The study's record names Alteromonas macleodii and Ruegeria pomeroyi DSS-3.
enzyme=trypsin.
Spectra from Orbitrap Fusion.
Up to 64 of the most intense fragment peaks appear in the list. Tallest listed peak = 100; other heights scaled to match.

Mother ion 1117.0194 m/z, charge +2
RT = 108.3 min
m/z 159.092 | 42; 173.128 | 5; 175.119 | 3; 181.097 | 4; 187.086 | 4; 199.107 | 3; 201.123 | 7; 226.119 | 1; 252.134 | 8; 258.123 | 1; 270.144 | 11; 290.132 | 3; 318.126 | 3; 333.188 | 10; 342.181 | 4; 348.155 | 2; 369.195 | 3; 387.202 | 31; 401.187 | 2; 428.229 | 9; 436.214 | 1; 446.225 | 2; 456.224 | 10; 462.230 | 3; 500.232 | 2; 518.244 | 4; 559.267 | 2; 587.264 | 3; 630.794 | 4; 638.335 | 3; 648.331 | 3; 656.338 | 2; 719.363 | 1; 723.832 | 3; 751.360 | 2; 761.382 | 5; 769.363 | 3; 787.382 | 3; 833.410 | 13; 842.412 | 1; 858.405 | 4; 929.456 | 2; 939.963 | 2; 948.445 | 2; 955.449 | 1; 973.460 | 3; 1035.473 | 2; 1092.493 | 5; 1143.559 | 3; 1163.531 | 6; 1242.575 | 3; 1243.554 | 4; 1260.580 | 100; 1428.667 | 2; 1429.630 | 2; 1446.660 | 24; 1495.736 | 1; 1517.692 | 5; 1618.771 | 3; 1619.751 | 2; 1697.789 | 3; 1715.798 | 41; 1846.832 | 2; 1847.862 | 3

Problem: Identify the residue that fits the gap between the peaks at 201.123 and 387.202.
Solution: Gap of 186.079 observed, consistent with residue mass 186.079 for tryptophan (W).

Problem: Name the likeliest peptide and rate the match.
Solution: SIWMPTAWPAGSDNASVEGTR - 0.99

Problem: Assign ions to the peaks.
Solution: 1260.58 [y13]; 159.09 [imm. W]; 1715.80 [y17]; 387.20 [b3]; 1446.66 [y14]; 833.41 [y8]; 270.14 [internal PTA]; 333.19 [y3]; 456.22 [internal PTAW]; 252.13 [internal PTA-H2O]; 201.12 [b2]; 1163.53 [y12]; 1092.49 [y11]; 173.13 [a2]; 1517.69 [y15]; 1243.55 [y13-NH3]; 858.41 [y17^2+]; 518.24 [b4]; 630.79 [y13^2+]; 181.10 [internal PT-H2O]; 1242.58 [y13-H2O]; 199.11 [internal PT]; 648.33 [y6]; 290.13 [internal WM-CO]; 462.23 [y4]; 769.36 [b7-H2O]; 973.46 [b8]; 175.12 [y1]; 787.38 [b7]; 318.13 [internal WM]; 369.20 [b3-H2O]; 1697.79 [y17-H2O]; 723.83 [y14^2+]; 500.23 [b4-H2O]; 1035.47 [y10]; 1846.83 [y18]; 948.45 [y9]; 401.19 [internal MPTA]; 1429.63 [y14-NH3]; 258.12 [internal AW]; 955.45 [b8-H2O]; 719.36 [y7]; 226.12 [internal PAG]

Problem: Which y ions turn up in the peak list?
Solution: y1, y3, y4, y6, y7, y8, y9, y10, y11, y12, y13, y14, y15, y17 and y18.

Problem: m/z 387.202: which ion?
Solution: m/z 387.202 = b3; the first 3 residues (SIW), charge 1+.

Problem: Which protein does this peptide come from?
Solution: Cytochrome c-554 (cycF, Q5LRM6, Ruegeria pomeroyi), residues 79 to 99.